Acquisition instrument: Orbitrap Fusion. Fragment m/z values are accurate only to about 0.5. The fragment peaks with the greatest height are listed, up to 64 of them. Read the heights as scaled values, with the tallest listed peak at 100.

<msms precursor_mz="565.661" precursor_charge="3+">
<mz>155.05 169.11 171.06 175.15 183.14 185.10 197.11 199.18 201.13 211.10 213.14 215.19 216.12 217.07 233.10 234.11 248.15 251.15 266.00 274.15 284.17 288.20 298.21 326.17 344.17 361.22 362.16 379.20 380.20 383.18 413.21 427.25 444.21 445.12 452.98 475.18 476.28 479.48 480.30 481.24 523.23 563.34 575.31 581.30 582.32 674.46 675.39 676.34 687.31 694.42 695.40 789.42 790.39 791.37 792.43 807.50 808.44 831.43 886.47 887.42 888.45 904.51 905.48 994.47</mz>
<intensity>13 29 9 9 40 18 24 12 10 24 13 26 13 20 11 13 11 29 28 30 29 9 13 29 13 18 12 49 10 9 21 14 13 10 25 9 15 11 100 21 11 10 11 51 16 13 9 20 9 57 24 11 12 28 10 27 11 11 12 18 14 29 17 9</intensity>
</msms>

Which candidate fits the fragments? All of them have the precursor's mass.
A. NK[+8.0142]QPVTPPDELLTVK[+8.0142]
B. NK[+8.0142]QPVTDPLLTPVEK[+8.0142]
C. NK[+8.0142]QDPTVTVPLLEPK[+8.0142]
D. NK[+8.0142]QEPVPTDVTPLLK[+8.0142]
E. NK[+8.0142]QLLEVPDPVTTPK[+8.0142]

It is B, NK[+8.0142]QPVTDPLLTPVEK[+8.0142].

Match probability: 0.99
Ions assigned: y(1) (155.05), b(2)-H2O (233.10), b(2)-NH3 (234.11), b(2) (251.15), y(2) (284.17), b(5)^2 (288.20), b(3)-H2O (361.22), b(3) (379.20), b(3)+i (380.20), y(3) (383.18), y(8)^2 (452.98), b(4) (476.28), y(4) (480.30), y(4)+i (481.24), y(5)-H2O (563.34), b(5) (575.31), y(5) (581.30), y(5)+i (582.32), b(6) (676.34), y(6) (694.42), y(6)+i (695.40), b(7) (791.37), b(7)+i (792.43), y(7) (807.50), y(7)+i (808.44), y(8) (904.51), y(8)+i (905.48)